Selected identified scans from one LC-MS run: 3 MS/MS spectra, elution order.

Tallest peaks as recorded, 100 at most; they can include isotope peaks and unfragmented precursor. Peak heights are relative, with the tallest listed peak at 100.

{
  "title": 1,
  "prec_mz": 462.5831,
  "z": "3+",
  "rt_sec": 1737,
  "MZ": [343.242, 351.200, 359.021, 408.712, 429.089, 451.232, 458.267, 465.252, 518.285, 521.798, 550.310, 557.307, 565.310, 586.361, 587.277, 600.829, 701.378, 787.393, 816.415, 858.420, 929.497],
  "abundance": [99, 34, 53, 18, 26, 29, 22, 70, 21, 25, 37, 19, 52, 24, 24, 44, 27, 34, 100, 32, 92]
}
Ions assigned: 343.242 y3 +PVK, 458.267 y4 +D, 586.361 y5 +K, 701.378 y6 +D, 351.200 y6++, 816.415 y7 +D, 408.712 y7++, 929.497 y8 +L, 465.252 y8++, 521.798 y9++ +L, 565.310 y10++ +S, 600.829 y11++ +A
Possible peptides: {"NAASLLDDKDPVK": "near certain, 99%"}
Observed mass: 1384.727 Da
Order taken from the database: N1-A2, P11-K13

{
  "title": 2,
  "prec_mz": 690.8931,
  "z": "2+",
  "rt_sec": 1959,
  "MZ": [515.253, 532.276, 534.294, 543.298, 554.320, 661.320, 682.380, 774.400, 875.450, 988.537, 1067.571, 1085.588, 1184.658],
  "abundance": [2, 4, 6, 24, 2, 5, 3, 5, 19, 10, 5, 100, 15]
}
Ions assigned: 532.276 y4, 661.320 y5 +E, 774.400 y6 +L, 875.450 y7 +T, 988.537 y8 +L, 1085.588 y9 +P, 543.298 y9++, 1184.658 y10 +V, 515.253 y4-NH3, 1067.571 y9-H2O, 534.294 y9-H2O++, 682.380 precursor-NH3++, 554.320 int. PLTLE
Possible peptides: {"VPVPLTLEQQEK": "near certain, 99%"}
Observed mass: 1379.772 Da
Order taken from the database: V1-P2, Q9-K12

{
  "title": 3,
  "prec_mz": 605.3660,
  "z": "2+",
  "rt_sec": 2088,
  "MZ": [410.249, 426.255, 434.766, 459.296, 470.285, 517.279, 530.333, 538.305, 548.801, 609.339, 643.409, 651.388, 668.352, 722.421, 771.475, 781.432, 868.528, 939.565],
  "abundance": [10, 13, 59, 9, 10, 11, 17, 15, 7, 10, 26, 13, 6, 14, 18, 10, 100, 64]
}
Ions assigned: 530.333 y4, 643.409 y5 +L, 771.475 y6 +Q, 868.528 y7 +P, 434.766 y7++, 426.255 y7-NH3++
Possible peptides: {"ILDPQLEILR": "very likely, 90%"}
Observed mass: 1208.717 Da
Order taken from the database: I1-D3, E7-R10

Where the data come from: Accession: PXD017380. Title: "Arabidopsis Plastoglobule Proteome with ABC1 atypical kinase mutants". organism=Arabidopsis thaliana. The sample: strain: Col-0; time: 2.5 weeks growth; medium: soil, 16 hour photoperiod. Proteins were proteolysed with trypsin. Acquisition was done on Q Exactive.